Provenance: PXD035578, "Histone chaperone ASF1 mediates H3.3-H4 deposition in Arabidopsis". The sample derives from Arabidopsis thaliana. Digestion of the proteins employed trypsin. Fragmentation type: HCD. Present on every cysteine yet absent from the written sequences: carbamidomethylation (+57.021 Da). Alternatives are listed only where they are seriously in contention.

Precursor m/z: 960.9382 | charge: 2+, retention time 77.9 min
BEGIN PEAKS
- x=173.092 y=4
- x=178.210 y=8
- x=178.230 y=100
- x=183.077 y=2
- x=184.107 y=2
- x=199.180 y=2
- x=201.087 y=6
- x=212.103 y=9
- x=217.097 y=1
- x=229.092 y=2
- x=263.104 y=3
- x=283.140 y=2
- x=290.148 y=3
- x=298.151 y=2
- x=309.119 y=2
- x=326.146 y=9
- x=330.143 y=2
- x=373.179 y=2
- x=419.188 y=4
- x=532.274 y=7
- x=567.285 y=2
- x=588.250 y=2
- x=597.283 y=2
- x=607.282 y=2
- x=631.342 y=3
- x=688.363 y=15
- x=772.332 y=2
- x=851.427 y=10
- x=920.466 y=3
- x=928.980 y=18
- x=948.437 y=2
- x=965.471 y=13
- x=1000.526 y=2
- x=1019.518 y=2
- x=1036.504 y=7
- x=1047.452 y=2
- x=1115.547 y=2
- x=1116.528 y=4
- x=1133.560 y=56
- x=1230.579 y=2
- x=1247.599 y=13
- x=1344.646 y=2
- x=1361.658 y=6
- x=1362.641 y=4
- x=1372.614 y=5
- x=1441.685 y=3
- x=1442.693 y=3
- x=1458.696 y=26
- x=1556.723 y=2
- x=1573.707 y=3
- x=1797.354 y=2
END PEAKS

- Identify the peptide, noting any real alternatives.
  EAFDPNNPANYGVIERD
Assignment confidence: 99%

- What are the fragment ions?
  173.092 a2 | 183.077 b2-H2O | 184.107 internal PN-CO | 201.087 b2 | 212.103 internal PN | 229.092 internal NN | 263.104 internal FD | 283.140 internal NPA | 290.148 y2 | 326.146 internal PNN | 330.143 b3-H2O | 419.188 y3 | 532.274 y4 | 567.285 y10^2 | 631.342 y5 | 688.363 y6 | 851.427 y7 | 948.437 y8-NH3 | 965.471 y8 | 1036.504 y9 | 1115.547 y10-H2O | 1116.528 y10-NH3 | 1133.560 y10 | 1230.579 y11-NH3 | 1247.599 y11 | 1361.658 y12 | 1441.685 y13-NH3 | 1442.693 y13-NH3 iso1 | 1458.696 y13 | 1573.707 y14

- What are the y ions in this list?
  y2, y3, y4, y5, y6, y7, y8, y9, y10, y11, y12, y13 and y14.

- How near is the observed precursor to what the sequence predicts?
  The expected m/z is 960.9398, making the error -1.6 ppm.

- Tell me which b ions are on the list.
  b2.

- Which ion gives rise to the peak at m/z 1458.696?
  Ion y13 is the peak at m/z 1458.696: the last 13 residues (PNNPANYGVIERD), charge 1+.